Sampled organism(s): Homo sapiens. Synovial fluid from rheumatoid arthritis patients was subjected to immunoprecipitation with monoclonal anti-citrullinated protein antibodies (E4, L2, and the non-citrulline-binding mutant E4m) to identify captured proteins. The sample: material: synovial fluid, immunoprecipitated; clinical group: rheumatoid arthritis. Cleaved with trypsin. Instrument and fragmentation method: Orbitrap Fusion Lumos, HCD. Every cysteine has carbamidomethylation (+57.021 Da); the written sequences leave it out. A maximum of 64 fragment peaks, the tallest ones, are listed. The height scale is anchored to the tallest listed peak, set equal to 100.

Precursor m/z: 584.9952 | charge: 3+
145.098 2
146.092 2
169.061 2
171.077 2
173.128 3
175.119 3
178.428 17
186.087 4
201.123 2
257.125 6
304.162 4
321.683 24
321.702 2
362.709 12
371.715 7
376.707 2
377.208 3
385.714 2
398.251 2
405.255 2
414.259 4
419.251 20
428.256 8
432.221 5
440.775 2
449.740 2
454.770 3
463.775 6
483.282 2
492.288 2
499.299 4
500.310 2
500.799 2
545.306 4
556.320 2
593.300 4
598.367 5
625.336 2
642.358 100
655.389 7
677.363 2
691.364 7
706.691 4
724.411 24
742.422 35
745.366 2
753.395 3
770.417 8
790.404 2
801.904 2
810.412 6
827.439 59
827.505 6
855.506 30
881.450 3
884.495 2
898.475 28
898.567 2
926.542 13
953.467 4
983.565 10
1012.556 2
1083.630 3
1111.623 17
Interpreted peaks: 175.119 y(1) | 304.162 y(2) | 432.221 y(3) | 545.306 y(4) | 642.358 y(5) | 321.683 y(5)^2+ | 770.417 y(6) | 385.714 y(6)^2+ | 827.439 y(7) | 898.475 y(8) | 449.740 y(8)^2+ | 398.251 b(4) | 499.299 b(5) | 598.367 b(6) | 655.389 b(7) | 742.422 b(8) | 371.715 b(8)^2+ | 855.506 b(9) | 428.256 b(9)^2+ | 926.542 b(10) | 463.775 b(10)^2+ | 983.565 b(11) | 492.288 b(11)^2+ | 1111.623 b(12) | 556.320 b(12)^2+ | 625.336 y(5)-NH3 | 753.395 y(6)-NH3 | 376.707 y(6)-H2O^2+ | 810.412 y(7)-NH3 | 881.450 y(8)-NH3 | 724.411 b(8)-H2O | 362.709 b(8)-H2O^2+ | 419.251 b(9)-H2O^2+ | 454.770 b(10)-H2O^2+ | 483.282 b(11)-H2O^2+ | 827.505 a(9) | 1083.630 a(12) | 173.128 int. TV-CO | 186.087 int. GQ | 201.123 int. TV | 257.125 int. AGQ
Top hit: VRAATVGSLAGQPLQER
Est. probability: 99%
Elemental formula: C74H129N25O24
Calculated mass: 1751.9642 Da
Mass error: -0.3 ppm
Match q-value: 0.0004
Order not fixed by the main ion series: V1-A4